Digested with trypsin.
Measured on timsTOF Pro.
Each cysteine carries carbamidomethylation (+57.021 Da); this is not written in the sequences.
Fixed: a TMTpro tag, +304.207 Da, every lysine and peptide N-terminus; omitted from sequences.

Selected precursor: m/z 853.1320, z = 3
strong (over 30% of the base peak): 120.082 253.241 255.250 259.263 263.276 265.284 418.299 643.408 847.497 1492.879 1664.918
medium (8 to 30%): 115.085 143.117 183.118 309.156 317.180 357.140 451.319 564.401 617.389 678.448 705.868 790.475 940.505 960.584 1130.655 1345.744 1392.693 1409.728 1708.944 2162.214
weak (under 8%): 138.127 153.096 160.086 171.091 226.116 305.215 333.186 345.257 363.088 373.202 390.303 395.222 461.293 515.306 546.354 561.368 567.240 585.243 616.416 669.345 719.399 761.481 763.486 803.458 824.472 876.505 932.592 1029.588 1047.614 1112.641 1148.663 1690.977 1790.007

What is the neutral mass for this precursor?
From (m/z − 1.00728) × 3 we get 2556.374 Da.

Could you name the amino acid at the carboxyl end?
Lysine, i.e. K.

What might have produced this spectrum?
LPQFGISTPGSDLDM(ox)NIK
Posterior probability: 0.99
Next best: none

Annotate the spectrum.
immonium F = 120.082; b5 = 847.497; b3 = 643.408; b1 = 418.299; y1 = 451.319; y3 = 678.448; y10 = 1409.728; b4 = 790.475; b6 = 960.584; y10-NH3 = 1392.693; y5 = 940.505; b8-H2O = 1130.655; int(PGSD) = 357.140; y2 = 564.401; a6 = 932.592; b7 = 1047.614; b8 = 1148.663; whole tag = 305.215; y4-CH4SO = 761.481; y5-CH4SO = 876.505; a1 = 390.303

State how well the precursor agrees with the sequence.
The theoretical m/z is 853.1324, which gives an error of -0.5 ppm.

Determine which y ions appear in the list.
y1, y2, y3, y5 and y10.

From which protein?
Neuroblast differentiation-associated protein AHNAK isoform X20 (Ahnak, A0A9J7GVT0), residues 5088 to 5105 (shared; other genes: 1).